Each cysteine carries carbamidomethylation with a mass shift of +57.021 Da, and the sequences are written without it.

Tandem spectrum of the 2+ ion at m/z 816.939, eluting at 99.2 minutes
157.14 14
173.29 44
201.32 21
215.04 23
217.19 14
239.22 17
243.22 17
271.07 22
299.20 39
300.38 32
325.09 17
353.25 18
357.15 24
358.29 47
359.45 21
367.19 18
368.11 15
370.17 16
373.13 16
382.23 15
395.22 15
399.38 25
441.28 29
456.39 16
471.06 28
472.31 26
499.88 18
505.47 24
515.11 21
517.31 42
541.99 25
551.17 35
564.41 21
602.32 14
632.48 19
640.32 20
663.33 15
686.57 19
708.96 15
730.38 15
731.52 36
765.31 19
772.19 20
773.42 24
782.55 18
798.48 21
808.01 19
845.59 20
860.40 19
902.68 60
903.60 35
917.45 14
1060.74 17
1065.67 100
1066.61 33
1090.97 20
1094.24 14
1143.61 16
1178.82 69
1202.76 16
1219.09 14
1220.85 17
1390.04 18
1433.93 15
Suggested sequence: GVLGQLYGNVDALTGR
Estimated confidence: 99%
Alternative assignments: -
Modified residues: none; Calculated monoisotopic mass: 1631.8631 Da; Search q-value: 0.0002; Organism: Deinococcus radiodurans; Measured neutral mass: 1631.863 Da; Order not fixed by the main ion series: G1-V2, L3-Q5, N9-V10, A12-R16
Annotation:
157.14: b2
517.31: y5
632.48: y6
731.52: y7 or b7
808.01: p-H2O^2
845.59: y8
902.68: y9
903.60: y9+i
1065.67: y10
1066.61: y10+i
1178.82: y11

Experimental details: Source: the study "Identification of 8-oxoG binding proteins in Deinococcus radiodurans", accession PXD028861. Sample organism: Deinococcus radiodurans R1 = ATCC 13939 = DSM 20539. The sample: strain: R1 (ATCC 13939); material: whole-cell lysate; genotype: wild type; treatment: 8-oxoG-modified RNA bait; medium: TGY; time: harvested at OD600 0.8; extract: RNA affinity pull-down eluate. Proteins were digested with trypsin. Method used for fragmentation: HCD. The fragment scans are low resolution (about ±0.5 m/z).